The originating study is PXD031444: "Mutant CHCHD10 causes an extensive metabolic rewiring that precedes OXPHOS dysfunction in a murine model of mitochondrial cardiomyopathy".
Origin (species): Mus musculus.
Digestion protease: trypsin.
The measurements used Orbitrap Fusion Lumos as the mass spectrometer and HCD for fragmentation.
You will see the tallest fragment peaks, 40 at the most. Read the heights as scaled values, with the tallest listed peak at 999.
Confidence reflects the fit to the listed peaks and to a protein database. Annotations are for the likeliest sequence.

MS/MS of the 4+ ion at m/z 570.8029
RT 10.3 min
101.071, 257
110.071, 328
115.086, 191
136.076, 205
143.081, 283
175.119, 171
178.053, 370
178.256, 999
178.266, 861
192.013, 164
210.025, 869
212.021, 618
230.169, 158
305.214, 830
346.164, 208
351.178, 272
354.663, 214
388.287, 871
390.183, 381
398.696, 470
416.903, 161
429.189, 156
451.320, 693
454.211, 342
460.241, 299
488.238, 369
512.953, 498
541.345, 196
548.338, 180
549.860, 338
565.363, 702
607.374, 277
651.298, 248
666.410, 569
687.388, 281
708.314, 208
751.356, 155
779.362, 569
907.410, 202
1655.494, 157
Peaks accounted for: 451.320 y1 +K(tmtpro); 565.363 y2 +N; 666.410 y3 +T; 549.860 y4^2 +K(tmtpro); 607.374 y5^2 +D; 687.388 y6^2 +C(cam); 143.081 b2 +AA; 351.178 b4 +AH; 488.238 b5 +H; 651.298 b6 +Y; 708.314 b7 +G; 354.663 b7^2; 779.362 b8 +A; 390.183 b8^2; 907.410 b9 +Q; 454.211 b9^2; 548.338 y2-17; 541.345 y4-17^2; 115.086 a2; 460.241 a5; 346.164 internal AHH; 429.189 internal HYGA; 101.071 imm. Q; 110.071 imm. H; 136.076 imm. Y; 305.214 whole tag
Leading candidate: AAAHHYGAQC(cam)DK(tmtpro)TNK(tmtpro), 99%
Mass error: +4.3 ppm
Bond coverage: 12 of 14
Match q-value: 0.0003
Source protein: NADH dehydrogenase [ubiquinone] 1 alpha subcomplex subunit 8 (Ndufa8, Q9DCJ5)
Species: Mus musculus
Precursor neutral mass: 2279.182 Da
Residues the ladder does not order: A3-H4